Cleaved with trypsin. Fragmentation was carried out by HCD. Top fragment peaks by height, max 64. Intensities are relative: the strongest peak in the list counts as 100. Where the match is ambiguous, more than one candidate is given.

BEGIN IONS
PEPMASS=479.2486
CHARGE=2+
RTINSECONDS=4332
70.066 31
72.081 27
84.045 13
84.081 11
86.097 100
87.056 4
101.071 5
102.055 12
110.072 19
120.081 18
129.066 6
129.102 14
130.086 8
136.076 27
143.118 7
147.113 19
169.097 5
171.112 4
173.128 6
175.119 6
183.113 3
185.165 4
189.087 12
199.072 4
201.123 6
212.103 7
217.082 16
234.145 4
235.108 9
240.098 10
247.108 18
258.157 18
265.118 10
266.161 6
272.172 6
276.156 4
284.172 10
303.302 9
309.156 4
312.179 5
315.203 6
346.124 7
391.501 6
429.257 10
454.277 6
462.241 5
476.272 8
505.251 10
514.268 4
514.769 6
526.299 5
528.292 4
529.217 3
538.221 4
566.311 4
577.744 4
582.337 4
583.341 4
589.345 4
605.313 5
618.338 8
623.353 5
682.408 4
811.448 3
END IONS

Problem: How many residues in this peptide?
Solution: The peptide has 8 residues.

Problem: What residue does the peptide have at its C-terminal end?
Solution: Lysine, K.

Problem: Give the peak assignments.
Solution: imm. V = 72.081 | a1+ = 84.045 | imm. K-NH3 = 84.081 | imm. L/I = 86.097 | imm. Q = 101.071 | imm. E = 102.055 | y1-H2O+ = 129.102 | y1-NH3+ = 130.086 | y1+ = 147.113 | a2+ = 212.103 | b2+ = 240.098 | y2+ = 276.156 | y4+ = 476.272 | y5+ = 605.313

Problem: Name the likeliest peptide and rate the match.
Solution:
1) (-17.03)-QQLETVEK, probability 99%

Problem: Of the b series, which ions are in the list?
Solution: b2.